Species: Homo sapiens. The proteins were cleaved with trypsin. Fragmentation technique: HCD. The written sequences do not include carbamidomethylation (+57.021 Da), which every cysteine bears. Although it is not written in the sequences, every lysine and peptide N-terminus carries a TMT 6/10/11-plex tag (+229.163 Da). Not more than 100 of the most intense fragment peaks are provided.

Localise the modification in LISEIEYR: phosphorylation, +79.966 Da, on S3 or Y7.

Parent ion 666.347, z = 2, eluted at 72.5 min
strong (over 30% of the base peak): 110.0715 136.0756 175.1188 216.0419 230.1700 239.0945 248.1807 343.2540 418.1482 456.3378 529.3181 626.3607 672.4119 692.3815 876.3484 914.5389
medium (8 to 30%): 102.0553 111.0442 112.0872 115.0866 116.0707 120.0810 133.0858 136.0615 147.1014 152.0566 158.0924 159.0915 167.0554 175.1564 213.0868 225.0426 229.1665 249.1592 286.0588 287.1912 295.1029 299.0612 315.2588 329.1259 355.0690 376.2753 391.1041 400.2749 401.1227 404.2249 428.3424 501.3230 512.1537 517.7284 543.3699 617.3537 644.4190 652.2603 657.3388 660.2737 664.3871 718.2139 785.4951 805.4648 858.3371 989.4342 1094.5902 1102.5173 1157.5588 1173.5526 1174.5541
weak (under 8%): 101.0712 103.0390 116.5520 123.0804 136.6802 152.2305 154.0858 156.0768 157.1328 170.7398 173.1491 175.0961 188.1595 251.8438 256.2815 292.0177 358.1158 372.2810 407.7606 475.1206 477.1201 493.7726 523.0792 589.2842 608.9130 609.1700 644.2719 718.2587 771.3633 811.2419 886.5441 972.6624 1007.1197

Putting the modification on Y7 matches y2 at 418.1482, b4 at 672.4119 and b6 at 914.5389; putting it on S3 does not. LISEIEY(ph)R, modified at Y7.

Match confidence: 99%
Annotated peaks:
175.1188	y1
418.1482	y2
660.2737	y4
876.3484	y6
989.4342	y7
343.2540	b1
456.3378	b2
543.3699	b3
672.4119	b4
785.4951	b5
914.5389	b6
1157.5588	b7
158.0924	y1-NH3
401.1227	y2-NH3
858.3371	y6-H2O
315.2588	a1
428.3424	a2
644.4190	a4
886.5441	a6
617.3537	prec-H3PO4^2
657.3388	prec-H2O^2
102.0553	immonium E
112.0872	immonium R-NH3
136.0756	immonium Y
216.0419	immonium Y(ph)
230.1700	whole tag